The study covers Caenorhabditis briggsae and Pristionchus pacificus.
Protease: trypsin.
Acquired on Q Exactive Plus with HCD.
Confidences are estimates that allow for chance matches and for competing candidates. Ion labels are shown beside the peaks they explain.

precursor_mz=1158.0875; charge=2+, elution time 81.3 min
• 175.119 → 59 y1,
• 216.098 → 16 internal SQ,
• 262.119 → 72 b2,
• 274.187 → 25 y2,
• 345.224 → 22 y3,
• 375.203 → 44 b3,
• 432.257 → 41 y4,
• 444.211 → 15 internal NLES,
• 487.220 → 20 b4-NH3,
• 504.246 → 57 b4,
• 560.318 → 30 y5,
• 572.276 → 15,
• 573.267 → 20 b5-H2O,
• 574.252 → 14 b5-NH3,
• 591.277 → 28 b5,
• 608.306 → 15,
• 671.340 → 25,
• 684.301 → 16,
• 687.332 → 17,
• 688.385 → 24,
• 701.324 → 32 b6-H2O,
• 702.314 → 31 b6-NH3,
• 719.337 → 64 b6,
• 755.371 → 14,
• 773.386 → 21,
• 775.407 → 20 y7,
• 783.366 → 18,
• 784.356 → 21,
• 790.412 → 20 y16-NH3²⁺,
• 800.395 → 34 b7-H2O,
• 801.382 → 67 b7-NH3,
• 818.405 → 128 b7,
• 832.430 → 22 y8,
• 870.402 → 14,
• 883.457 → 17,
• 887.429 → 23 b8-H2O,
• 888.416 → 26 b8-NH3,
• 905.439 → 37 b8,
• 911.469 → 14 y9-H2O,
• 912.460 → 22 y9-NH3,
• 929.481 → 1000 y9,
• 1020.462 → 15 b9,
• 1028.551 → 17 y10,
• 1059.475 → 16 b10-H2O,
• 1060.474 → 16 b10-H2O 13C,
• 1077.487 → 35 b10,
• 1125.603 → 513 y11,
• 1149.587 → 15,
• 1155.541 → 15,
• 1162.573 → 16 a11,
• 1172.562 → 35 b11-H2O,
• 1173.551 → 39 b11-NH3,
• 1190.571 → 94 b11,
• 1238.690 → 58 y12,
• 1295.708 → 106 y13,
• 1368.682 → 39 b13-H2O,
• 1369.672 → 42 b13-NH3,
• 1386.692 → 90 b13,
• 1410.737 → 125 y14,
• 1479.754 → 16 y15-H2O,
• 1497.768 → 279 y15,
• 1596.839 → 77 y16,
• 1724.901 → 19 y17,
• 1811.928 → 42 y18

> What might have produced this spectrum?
{"FNLESQVSN[+0.9840]GLPVPGSQQSAVR": 0.99}

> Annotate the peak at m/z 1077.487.
m/z 1077.487 is b10: the first 10 residues (FNLESQVSNG), charge 1+.

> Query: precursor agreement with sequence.
The calculated m/z is 1158.0849, so the error is +2.2 ppm.